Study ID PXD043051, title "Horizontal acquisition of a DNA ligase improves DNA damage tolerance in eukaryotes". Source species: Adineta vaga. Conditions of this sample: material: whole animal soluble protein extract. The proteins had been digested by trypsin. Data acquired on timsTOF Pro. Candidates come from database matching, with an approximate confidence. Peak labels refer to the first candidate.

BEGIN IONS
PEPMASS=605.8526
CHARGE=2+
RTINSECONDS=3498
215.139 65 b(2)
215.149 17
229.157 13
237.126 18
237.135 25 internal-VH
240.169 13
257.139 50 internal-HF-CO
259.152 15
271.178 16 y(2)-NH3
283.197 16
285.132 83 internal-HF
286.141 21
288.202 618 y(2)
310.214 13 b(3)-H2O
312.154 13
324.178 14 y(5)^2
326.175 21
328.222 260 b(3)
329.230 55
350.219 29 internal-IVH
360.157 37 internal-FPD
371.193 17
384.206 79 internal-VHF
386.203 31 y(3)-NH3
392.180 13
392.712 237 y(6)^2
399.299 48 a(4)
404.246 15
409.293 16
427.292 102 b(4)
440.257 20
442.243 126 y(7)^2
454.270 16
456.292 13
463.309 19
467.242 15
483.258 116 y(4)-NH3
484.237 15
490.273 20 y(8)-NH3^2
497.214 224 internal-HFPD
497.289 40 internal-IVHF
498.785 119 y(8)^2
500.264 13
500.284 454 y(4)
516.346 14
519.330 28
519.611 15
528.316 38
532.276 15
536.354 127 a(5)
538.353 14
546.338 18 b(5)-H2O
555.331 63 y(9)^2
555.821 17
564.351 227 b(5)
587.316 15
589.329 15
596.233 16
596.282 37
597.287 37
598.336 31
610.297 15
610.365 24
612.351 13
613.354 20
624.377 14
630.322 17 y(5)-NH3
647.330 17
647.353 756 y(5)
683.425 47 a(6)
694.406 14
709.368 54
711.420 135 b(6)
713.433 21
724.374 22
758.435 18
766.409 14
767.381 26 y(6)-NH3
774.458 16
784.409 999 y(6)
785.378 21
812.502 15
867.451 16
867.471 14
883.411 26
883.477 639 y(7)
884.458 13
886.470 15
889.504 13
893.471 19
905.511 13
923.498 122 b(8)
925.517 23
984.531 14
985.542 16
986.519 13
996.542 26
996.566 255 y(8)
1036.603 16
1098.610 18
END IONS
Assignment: TLIVHFPDIR
Match confidence: confident
Modifications: none
Formula: C57H91N15O14
Calculated mass: 1209.6870 Da
Error: +3.0 ppm
Explained intensity: 84%
Backbone bonds with an ion: 7 of 9
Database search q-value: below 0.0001
Observed mass: 1209.691 Da